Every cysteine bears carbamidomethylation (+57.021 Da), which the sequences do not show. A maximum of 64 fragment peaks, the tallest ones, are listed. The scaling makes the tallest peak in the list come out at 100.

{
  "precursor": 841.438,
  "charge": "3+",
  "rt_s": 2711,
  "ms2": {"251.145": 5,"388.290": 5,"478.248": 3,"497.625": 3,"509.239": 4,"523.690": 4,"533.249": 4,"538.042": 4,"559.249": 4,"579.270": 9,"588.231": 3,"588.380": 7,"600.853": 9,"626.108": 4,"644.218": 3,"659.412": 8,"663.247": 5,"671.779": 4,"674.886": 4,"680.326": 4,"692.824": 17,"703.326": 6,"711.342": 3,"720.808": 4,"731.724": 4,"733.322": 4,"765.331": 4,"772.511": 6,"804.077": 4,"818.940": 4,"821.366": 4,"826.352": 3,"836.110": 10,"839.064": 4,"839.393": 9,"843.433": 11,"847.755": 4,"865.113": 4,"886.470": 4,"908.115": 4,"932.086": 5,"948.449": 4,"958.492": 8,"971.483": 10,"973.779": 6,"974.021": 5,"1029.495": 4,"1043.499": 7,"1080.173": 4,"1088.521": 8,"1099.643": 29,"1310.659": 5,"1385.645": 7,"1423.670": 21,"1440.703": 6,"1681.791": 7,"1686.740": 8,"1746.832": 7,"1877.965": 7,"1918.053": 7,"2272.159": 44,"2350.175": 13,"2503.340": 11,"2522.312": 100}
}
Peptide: IHSSYNLAAMSFTPTEIAAEIKK (90%)
Mods: none
Calculated monoisotopic mass: 2521.2887 Da
Backbone bonds with an ion: 9 of 22
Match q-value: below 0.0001
Annotated peaks:
mz,ion
388.290,y3
579.270,b11-H2O²⁺
588.380,y5
600.853,y11²⁺
659.412,y6
703.326,b13-H2O²⁺
772.511,y7
818.940,y15²⁺
1088.521,b10
1099.643,y10
1423.670,b13
2272.159,y21
2522.312,prec

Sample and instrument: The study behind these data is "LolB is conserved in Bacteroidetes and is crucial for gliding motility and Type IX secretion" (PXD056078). Species of origin: Flavobacterium johnsoniae. Proteolysis: trypsin. Data were collected on timsTOF Pro.